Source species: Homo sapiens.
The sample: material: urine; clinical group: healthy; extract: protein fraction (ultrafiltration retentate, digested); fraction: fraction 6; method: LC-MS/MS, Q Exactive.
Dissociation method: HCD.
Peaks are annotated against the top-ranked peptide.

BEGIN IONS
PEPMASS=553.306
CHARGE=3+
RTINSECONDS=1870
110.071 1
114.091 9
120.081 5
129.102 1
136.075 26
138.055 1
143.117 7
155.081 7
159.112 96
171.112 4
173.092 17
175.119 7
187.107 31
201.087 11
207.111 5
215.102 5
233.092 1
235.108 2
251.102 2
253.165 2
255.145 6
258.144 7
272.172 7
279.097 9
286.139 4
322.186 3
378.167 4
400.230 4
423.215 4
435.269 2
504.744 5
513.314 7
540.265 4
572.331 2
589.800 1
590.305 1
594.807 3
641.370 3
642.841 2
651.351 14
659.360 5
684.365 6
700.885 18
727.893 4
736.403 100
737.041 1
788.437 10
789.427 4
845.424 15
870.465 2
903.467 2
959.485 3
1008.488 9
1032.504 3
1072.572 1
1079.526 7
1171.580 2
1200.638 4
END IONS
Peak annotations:
175.119 → y1
272.172 → y2
400.230 → y3
513.314 → y4
641.370 → y5
788.437 → y6
903.467 → y7
1032.504 → y8
594.807 → y9 2+
651.351 → y10 2+
700.885 → y11 2+
736.403 → y12 2+
187.107 → b2
258.144 → b3
870.465 → b8
255.145 → y2-NH3
1171.580 → y9-NH3
642.841 → y10-NH3 2+
727.893 → y12-NH3 2+
159.112 → a2
143.117 → internal VA-CO
171.112 → internal VA
120.081 → imm. F
Candidate: SVAVLREDFQIQPR 0.99
Formula: C73H120N22O22
Organism: Homo sapiens
Measured neutral mass: 1656.896 Da
Probably co-isolated: AEYDVAYGESHLFR (3+), giving b2 201.087, y2 322.186, y3 435.269, y4 572.331, y5 659.360, y7 845.424, y8 1008.488, y9 1079.526